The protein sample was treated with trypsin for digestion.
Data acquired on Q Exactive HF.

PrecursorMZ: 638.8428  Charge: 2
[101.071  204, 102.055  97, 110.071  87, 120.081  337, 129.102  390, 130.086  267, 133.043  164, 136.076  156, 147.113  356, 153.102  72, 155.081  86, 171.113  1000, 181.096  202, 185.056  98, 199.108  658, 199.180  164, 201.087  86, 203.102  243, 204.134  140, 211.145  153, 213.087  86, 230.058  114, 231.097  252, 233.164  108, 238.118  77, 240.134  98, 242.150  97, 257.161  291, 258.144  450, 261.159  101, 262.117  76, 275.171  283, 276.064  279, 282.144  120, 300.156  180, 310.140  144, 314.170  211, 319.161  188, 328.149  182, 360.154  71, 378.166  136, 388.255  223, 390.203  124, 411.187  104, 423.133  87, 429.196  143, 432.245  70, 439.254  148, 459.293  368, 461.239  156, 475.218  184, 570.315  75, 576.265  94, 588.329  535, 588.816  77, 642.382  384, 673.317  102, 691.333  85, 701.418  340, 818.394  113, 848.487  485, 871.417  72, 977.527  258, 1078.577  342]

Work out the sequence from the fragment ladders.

The precursor sits at m/z 638.8428 with charge 2+, so the neutral mass is 1275.671 Da.

Series: y; read from: C-terminus; start: water plus a proton (19.018):
y1 147.113: +128.095 = K
y2 275.171: +128.058 = Q
y3 388.255: +113.084 = L/I
y4 459.293: +71.038 = A
y5 588.329: +129.036 = E
y6 701.418: +113.089 = L/I
y7 848.487: +147.069 = F
y8 977.527: +129.040 = E
y9 1078.577: +101.050 = T
The last y ion falls 198.10 short of MH+, which corresponds to a gap, perhaps P + T

Series: b; read from: N-terminus; start: a proton (1.007):
b2 199.108: +198.101 = a gap, perhaps P + T
b3 300.156: +101.048 = T
b4 429.196: +129.040 = E
b5 576.265: +147.069 = F
b7 818.394: +242.129 = a gap, perhaps E + L/I, or K + N

The steps fix {198.101}TEFLEALQK, where a mass stands for residues that they leave open. L is written for L/I.

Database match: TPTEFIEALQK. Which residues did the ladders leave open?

- TP: calculated 198.100, observed 198.101
The whole peptide comes to 1275.671 Da, against 1275.671 measured.

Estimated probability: 0.99
Identified fragments: [(101.07, "imm. Q"), (102.06, "imm. E"), (120.08, "imm. F"), (129.10, "y1-H2O"), (130.09, "y1-NH3"), (147.11, "y1"), (171.11, "a2"), (181.10, "b2-H2O"), (199.11, "b2"), (201.09, "internal EA"), (203.10, "internal TE-CO"), (213.09, "internal TE-H2O"), (231.10, "internal TE"), (233.16, "internal FI-CO"), (242.15, "internal LQ"), (257.16, "y2-H2O"), (258.14, "y2-NH3"), (261.16, "internal FI"), (275.17, "y2"), (282.14, "b3-H2O"), (300.16, "b3"), (310.14, "internal PTE-H2O"), (314.17, "internal IEA"), (328.15, "internal PTE"), (360.15, "internal TEF-H2O"), (378.17, "internal TEF"), (388.26, "y3"), (390.20, "internal EFI"), (411.19, "b4-H2O"), (429.20, "b4"), (459.29, "y4"), (461.24, "internal FIEA"), (475.22, "internal PTEF"), (576.27, "b5"), (588.33, "y5"), (701.42, "y6"), (818.39, "b7"), (848.49, "y7"), (871.42, "b8-H2O"), (977.53, "y8"), (1078.58, "y9")]